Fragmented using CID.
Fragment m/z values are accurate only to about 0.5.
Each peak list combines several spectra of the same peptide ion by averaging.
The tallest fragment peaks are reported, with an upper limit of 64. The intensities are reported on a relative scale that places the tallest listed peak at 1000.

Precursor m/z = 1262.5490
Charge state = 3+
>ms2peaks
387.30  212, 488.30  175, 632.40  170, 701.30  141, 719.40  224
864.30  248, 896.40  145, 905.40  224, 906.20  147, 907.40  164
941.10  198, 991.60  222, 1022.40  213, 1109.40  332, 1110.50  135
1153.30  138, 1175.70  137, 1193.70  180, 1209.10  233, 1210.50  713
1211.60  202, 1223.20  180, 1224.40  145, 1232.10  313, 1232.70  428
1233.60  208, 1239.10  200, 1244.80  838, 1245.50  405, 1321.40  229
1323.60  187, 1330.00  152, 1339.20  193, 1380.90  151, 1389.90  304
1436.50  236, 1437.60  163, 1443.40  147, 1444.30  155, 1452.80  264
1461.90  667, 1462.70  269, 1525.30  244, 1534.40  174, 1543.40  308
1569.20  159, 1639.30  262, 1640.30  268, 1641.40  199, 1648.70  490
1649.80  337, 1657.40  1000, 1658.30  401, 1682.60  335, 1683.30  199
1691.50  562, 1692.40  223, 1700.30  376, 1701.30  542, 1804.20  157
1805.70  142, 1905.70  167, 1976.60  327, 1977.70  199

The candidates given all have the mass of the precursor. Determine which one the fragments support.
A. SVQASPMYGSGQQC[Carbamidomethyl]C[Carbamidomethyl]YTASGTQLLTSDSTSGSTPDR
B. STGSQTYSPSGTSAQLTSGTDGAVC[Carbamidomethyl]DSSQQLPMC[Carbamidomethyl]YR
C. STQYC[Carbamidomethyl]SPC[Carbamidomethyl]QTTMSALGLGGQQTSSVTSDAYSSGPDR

Option A, SVQASPMYGSGQQC[Carbamidomethyl]C[Carbamidomethyl]YTASGTQLLTSDSTSGSTPDR.

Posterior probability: 0.99
Annotation:
387.30: y3+
488.30: y4+
632.40: y6+
701.30: b7+
719.40: y7+
864.30: b8+
896.40: y18-H2O++
905.40: y18++
907.40: y9+
941.10: y19++
991.60: y20++
1022.40: y10+
1109.40: y11+
1110.50: y11+ M+1
1153.30: y22++
1175.70: b22++
1210.50: y12+
1211.60: y12+ M+1
1223.20: b23-H2O++
1232.10: b23++
1321.40: b13+
1323.60: y13+
1330.00: b25-H2O++
1339.20: b25++
1389.90: y26++
1436.50: y14+
1437.60: y14+ M+1
1461.90: y28++
1525.30: b29-H2O++
1534.40: b29++ or y29-H2O++
1543.40: y29++
1657.40: y31++
1700.30: b33++
1905.70: b17+
1976.60: b18+
1977.70: b18+ M+1